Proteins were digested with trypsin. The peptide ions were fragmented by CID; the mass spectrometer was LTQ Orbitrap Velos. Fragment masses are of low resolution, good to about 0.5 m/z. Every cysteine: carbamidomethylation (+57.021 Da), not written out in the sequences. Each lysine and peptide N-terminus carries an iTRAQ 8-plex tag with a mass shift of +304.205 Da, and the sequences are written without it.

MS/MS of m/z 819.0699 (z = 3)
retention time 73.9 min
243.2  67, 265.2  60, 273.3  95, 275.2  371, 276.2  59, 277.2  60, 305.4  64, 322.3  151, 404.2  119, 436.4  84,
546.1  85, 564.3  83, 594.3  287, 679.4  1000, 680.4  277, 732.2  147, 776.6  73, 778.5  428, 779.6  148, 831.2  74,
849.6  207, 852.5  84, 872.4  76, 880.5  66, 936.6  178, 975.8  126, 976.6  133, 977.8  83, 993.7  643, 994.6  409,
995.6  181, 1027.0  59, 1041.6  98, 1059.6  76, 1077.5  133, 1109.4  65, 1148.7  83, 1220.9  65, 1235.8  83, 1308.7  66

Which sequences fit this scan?
SSDPLGDTASNLGSAVDELM(ox)R [0.99]

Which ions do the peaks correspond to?
322.3 is y2 | 564.3 is y4 | 594.3 is b3 | 679.4 is y5 | 680.4 is y5 isotope | 732.2 is b12(2+) | 776.6 is a5 | 778.5 is y6 | 779.6 is y6 isotope | 849.6 is y7 | 936.6 is y8 | 976.6 is b7 | 977.8 is b7 isotope | 993.7 is y9 | 994.6 is y9 isotope | 1059.6 is b8-18 | 1077.5 is b8 | 1148.7 is b9 | 1220.9 is y11 | 1235.8 is b10

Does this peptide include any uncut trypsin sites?
None were missed.

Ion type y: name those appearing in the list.
y2, y4, y5, y6, y7, y8, y9 and y11.

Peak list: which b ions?
b3, b7, b8, b9, b10 and b12.

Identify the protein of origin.
E3 ubiquitin-protein ligase HUWE1 (Huwe1, P51593, Rattus norvegicus), residues 724 to 744; it is shared, with other genes numbering 1.